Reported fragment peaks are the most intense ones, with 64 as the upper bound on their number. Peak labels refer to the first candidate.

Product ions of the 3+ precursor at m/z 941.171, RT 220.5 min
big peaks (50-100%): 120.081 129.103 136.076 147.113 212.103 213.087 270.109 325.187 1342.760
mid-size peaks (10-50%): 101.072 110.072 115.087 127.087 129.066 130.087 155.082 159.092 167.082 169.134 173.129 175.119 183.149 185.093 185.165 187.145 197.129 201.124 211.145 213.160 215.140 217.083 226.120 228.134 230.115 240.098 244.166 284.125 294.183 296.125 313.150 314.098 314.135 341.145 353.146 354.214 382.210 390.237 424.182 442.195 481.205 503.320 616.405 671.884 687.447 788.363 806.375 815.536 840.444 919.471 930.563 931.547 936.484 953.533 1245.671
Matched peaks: y13 = 1342.760 | b3 = 270.109 | y1-H2O = 129.103 | int. PNI = 325.187 | int. ATG-H2O = 212.103 | y1 = 147.113 | y13++ = 671.884 | a2 = 127.087 | b2 = 155.082 | y8 = 815.536 | y1-NH3 = 130.087 | a4 = 313.150 | y4 = 390.237 | b4 = 341.145 | y7 = 687.447 | y9 = 930.563 | b9-NH3 = 806.375 | int. PSE-H2O = 296.125 | y5 = 503.320 | y6 = 616.405 | int. GPNI = 382.210 | b5-H2O = 424.182 | int. PDA = 284.125 | b5 = 442.195 | int. ATG = 230.115 | int. PSE = 314.135 | b10 = 936.484 | b6-H2O = 481.205
Proposed sequence: GPDATGPNILVDDTLPSEVDKALLGSVK - 0.90
PTMs: none; Intensity explained: 51%; Species: Homo sapiens; Order not fixed by the main ion series: G1-P2, G6-L10, V11-L15, P16-V19, G25-V27

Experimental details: Species of origin: Homo sapiens. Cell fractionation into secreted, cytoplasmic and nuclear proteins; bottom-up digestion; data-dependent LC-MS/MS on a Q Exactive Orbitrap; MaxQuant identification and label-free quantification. Recorded for this sample: strain: primary human umbilical vein endothelial cells (HUVEC); material: cells; extract: nuclear protein fraction; treatment: untreated control; method: Q Exactive, data-dependent label-free. Method used for fragmentation: HCD.